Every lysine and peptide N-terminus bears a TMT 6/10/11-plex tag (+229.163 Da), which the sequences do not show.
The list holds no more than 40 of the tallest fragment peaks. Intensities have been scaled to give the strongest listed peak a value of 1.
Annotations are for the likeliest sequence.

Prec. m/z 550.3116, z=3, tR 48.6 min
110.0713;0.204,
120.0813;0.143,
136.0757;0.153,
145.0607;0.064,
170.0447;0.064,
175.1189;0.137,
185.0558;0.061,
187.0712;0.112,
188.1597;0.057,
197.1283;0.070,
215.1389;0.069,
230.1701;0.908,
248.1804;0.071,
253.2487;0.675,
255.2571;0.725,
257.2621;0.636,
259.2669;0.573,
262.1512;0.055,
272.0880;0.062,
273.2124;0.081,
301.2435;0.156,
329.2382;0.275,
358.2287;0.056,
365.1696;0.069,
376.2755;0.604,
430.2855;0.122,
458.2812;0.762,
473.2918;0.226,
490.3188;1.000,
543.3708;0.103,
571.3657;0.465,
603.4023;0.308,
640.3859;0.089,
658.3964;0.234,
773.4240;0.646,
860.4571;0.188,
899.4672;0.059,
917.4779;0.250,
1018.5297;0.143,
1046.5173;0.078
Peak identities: 376.28 is y(1) | 490.32 is y(2) | 603.40 is y(3) | 329.24 is b(1) | 458.28 is b(2) | 571.37 is b(3) | 658.40 is b(4) | 773.42 is b(5) | 860.46 is b(6) | 917.48 is b(7) | 1046.52 is b(8) | 473.29 is y(2)-NH3 | 640.39 is b(4)-H2O | 899.47 is b(7)-H2O | 301.24 is a(1) | 430.29 is a(2) | 543.37 is a(3) | 1018.53 is a(8) | 145.06 is internal-SG | 187.07 is internal-GE | 230.17 is tag ion
Shortlist:
* VELSDSGELNK	very high, 99%
Formula: C65[13C]8H123N15[15N]2O25
Monoisotopic mass: 1647.9085 Da
Intensity explained: 63%
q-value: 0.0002

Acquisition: In terms of species, the sample is from Lathyrus oleraceus subsp. oleraceus. Sample details: material: seed protein isolate. enzyme=trypsin. Source instrument: Q Exactive.